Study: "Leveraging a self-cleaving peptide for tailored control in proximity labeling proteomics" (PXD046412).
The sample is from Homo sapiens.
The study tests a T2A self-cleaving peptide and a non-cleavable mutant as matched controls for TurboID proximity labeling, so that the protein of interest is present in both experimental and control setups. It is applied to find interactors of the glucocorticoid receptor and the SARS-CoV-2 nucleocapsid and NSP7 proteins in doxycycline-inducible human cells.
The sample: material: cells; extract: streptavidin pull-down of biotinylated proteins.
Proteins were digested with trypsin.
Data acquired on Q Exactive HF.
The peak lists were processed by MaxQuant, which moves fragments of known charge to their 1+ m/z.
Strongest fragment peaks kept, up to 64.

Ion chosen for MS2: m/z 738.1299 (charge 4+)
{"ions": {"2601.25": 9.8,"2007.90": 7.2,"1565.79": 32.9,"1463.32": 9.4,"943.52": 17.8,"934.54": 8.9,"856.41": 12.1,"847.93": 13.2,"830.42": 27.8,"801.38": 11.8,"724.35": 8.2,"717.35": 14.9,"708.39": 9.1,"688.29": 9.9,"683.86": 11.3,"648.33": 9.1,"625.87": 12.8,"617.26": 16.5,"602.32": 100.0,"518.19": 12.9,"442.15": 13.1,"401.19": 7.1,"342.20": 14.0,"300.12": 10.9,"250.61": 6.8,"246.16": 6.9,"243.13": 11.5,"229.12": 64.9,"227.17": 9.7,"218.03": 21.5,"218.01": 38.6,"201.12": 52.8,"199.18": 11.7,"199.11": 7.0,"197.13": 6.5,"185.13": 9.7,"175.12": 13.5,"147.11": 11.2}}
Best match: DLLPSDM[Oxidation]AVALLEAQAGTGHIIDPATSAR [90%]
Elemental formula: C126H209N35O44S
Monoisotopic mass: 2948.4913 Da
Error: -0.3 ppm
Bonds covered: 12 of 28
Protein: Plectin (PLEC, Q15149)
Location: 3184-3212
Neutral mass: 2948.490 Da
Labelled peaks: y(1) at 175.12, internal AL at 185.13, internal LL-CO at 199.18, a(2) at 201.12, internal LL at 227.17, b(2) at 229.12, internal LE at 243.13, y(2) at 246.16, internal PSD at 300.12, b(3) at 342.20, internal PSDM[Oxidation]A at 518.19, y(6) at 602.32, internal PSDM[Oxidation]AV at 617.26, y(13)++ at 648.33, y(14)++ at 683.86, y(7) at 717.35, b(7)-CH4SO at 724.35, y(8) at 830.42, y(17)++ at 847.93, y(9) at 943.52, y(16) at 1565.79